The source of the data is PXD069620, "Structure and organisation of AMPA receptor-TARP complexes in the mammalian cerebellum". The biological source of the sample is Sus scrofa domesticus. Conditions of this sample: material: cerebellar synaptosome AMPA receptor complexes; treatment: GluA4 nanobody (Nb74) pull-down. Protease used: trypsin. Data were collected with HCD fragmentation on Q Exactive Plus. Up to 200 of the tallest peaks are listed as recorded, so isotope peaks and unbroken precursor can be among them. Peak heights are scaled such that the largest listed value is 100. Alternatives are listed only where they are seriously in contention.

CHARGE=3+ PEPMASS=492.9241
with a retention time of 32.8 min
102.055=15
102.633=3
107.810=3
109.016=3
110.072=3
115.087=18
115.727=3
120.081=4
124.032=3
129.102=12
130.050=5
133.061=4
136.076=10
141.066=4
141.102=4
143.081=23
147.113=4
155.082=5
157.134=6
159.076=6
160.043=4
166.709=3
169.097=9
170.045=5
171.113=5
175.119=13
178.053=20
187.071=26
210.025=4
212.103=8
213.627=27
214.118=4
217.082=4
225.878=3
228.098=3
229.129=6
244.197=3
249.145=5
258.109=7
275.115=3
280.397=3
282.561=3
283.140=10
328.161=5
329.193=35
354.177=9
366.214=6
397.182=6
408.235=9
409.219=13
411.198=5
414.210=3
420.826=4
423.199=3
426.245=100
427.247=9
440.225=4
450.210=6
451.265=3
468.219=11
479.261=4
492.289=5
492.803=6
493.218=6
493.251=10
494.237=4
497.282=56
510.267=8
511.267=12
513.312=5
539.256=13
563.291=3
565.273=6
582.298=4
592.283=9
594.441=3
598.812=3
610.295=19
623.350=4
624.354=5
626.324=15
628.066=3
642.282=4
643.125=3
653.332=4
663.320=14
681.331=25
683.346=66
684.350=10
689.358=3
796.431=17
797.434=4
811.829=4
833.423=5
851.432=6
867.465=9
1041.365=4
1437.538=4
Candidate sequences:
- AAAGGPGGAALGEAPPGR (near certain, 99%)
Monoisotopic mass: 1475.7481 Da; Precursor error: +1.6 ppm; Matched intensity: 69%; Backbone bonds with an ion: 12 of 17; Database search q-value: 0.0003; Precursor neutral mass: 1475.750 Da
Fragment annotation:
175.119	y1
329.193	y3
426.245	y4
213.627	y4^2
497.282	y5
249.145	y5^2
626.324	y6
683.346	y7
796.431	y8
867.465	y9
143.081	b2
214.118	b3
328.161	b5
539.256	b8
610.295	b9
681.331	b10
851.432	b12
408.235	y4-18
409.219	y4-17
592.283	b9-18
663.320	b10-18
833.423	b12-18
115.087	a2
582.298	a9
653.332	a10
141.102	internal AP-28
155.082	internal GP
159.076	internal GE-28
169.097	internal AP
171.113	internal LG
187.071	internal GE
212.103	internal GGP
258.109	internal GEA
283.140	internal AGGP
354.177	internal PGGAA
102.055	E immonium
427.247	y4 isotope
684.350	y7 isotope
797.434	y8 isotope